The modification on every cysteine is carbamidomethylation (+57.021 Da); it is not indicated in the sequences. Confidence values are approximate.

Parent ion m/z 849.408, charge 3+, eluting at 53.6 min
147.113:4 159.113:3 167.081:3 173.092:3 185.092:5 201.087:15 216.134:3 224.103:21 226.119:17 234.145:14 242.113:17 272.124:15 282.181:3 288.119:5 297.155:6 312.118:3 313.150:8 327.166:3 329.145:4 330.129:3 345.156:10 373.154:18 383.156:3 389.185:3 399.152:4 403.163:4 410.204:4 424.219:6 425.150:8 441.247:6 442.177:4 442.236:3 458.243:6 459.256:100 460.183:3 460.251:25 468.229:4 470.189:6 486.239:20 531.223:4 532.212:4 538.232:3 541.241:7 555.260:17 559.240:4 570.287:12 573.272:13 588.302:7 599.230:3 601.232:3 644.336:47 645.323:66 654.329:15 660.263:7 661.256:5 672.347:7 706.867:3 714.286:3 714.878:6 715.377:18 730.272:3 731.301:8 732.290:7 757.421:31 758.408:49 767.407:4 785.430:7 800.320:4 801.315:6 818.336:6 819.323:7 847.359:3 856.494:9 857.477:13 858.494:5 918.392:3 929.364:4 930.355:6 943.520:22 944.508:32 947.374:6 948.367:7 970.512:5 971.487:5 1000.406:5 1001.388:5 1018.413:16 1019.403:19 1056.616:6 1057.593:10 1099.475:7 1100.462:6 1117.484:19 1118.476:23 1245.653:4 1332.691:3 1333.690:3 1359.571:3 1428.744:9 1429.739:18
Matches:
  AEAMQEASEAVPSGMLSVLGQ(deam)PQSK	almost certain
Modifications: deamidation on Q21 | Molecular formula: C106H176N28O40S2 | Bonds covered: 21 of 24 | Species: Homo sapiens | Precursor neutral mass: 2545.202 Da
Peaks accounted for: 147.113 -> y_1, 167.081 -> PS-H2O internal, 173.092 -> a_2, 185.092 -> PS internal, 201.087 -> b_2, 216.134 -> y_2-H2O, 224.103 -> PSG-H2O internal, 226.119 -> PQ internal, 234.145 -> y_2, 242.113 -> PSG internal, 272.124 -> b_3, 288.119 -> EAS internal, 313.150 -> PQS internal, 329.145 -> QEA internal, 373.154 -> PSGM internal, 389.185 -> SGML internal, 403.163 -> b_4, 441.247 -> y_4-H2O, 442.236 -> y_4-NH3, 459.256 -> y_4, 486.239 -> PSGML internal, 531.223 -> b_5, 570.287 -> y_5-H2O, 573.272 -> PSGMLS internal, 588.302 -> y_5, 645.323 -> y_6, 660.263 -> b_6, 706.867 -> y_14-NH3 2+, 714.286 -> b_7-NH3, 715.377 -> y_14 2+, 731.301 -> b_7, 758.408 -> y_7, 800.320 -> b_8-H2O, 801.315 -> b_8-NH3, 818.336 -> b_8, 857.477 -> y_8, 929.364 -> b_9-H2O, 930.355 -> b_9-NH3, 944.508 -> y_9, 947.374 -> b_9, 1000.406 -> b_10-H2O, 1001.388 -> b_10-NH3, 1018.413 -> b_10, 1057.593 -> y_10, 1099.475 -> b_11-H2O, 1100.462 -> b_11-NH3, 1117.484 -> b_11, 1245.653 -> y_12, 1332.691 -> y_13, 1333.690 -> y_13 isotope, 1429.739 -> y_14

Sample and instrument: The sample analysed here came from Homo sapiens. The digest was prepared with trypsin. The fragments were produced by HCD.